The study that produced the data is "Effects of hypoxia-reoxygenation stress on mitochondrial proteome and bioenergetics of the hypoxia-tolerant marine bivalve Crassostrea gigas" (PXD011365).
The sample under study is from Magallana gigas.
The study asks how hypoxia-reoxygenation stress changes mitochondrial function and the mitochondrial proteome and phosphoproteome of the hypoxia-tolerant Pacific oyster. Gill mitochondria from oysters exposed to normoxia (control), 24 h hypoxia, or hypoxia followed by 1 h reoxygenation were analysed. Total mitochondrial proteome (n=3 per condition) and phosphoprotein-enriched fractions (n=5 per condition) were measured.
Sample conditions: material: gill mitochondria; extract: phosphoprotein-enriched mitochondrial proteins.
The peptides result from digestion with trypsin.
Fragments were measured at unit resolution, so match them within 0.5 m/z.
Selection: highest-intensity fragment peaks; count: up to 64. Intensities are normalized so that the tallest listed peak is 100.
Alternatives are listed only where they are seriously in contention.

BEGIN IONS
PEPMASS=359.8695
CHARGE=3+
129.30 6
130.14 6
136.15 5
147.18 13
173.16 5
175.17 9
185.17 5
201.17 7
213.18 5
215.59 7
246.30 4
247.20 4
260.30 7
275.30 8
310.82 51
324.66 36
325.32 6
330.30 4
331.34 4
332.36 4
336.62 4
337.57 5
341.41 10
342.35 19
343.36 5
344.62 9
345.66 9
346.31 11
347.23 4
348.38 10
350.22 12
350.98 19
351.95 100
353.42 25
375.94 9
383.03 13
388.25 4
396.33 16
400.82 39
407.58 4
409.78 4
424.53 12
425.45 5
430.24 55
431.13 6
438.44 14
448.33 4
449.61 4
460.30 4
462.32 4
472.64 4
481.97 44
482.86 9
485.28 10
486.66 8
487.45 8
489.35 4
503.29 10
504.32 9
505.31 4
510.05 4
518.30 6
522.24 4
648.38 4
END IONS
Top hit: GKSDPYAVLK - 90%
Formula: C49H80N12O15; Monoisotopic mass: 1076.5866 Da; Backbone bonds with an ion: 5 of 9; Order not fixed by the main ion series: G1-D4, A7-V8
Explained peaks: 147.18 = y1 +K, 260.30 = y2 +L, 430.24 = y4 +AV, 345.66 = y6 2+ +PY, 388.25 = b4, 485.28 = b5 +P, 648.38 = b6 +Y, 324.66 = b6 2+, 342.35 = y3-NH3, 400.82 = b8-H2O 2+, 136.15 = imm(Y), 431.13 = y4 iso1